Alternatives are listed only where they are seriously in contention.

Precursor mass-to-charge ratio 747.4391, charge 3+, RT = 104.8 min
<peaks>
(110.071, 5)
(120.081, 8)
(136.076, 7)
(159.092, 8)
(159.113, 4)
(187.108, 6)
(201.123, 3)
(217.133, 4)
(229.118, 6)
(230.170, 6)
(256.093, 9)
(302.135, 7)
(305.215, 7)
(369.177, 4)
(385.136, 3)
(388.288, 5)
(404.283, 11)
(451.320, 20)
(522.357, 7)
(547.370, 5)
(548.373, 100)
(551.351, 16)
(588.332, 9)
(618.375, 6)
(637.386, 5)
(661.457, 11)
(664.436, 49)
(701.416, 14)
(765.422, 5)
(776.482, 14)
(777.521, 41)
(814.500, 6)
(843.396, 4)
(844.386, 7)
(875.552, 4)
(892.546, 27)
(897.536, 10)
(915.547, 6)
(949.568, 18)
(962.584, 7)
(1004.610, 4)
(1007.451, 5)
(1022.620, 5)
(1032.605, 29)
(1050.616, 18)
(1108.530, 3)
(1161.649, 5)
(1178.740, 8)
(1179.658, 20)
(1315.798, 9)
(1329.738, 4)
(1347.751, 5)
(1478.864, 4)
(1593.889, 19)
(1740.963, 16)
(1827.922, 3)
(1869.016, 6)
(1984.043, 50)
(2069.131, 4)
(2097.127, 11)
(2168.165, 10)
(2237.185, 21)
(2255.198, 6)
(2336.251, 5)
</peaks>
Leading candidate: [+304.2071]-VFLLDGTEVSVDLPK[+304.2071]
Conf.: 0.99
PTMs: a TMTpro tag on the N-terminus and a TMTpro tag on K15 | Formula: C91[13C]14H172N18[15N]4O30 | Precursor mass error: -0.3 ppm | Intensity explained: 58% | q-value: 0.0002 | Source protein: Band 4.1-like protein 4B (Epb41l4b, B2RYE5) | Residues: 89-103 | Stretches of unproven order: none
Explained peaks: 120.08 immonium F; 159.11 int(VS-CO); 187.11 int(VS); 201.12 int(LD-CO); 229.12 int(LD); 302.14 int(SVD); 305.22 intact tag; 404.28 b1; 451.32 y1; 548.37 y2; 551.35 b2; 661.46 y3; 664.44 b3; 776.48 y4; 777.52 b4; 875.55 y5; 892.55 b5; 949.57 b6; 962.58 y6; 1022.62 a7; 1032.61 b7-H2O; 1050.62 b7; 1161.65 b8-H2O; 1179.66 b8; 1347.75 b10-H2O

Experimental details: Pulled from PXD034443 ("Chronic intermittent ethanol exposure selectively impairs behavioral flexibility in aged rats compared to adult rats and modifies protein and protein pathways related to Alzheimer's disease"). Organism: Rattus norvegicus. Experimental condition: material: hippocampus; time: young adult (8 weeks old at start); tmt mix: ethanol gavage and water gavage rats; fraction: 8. Enzyme used for proteolysis: trypsin. Run on Q Exactive HF.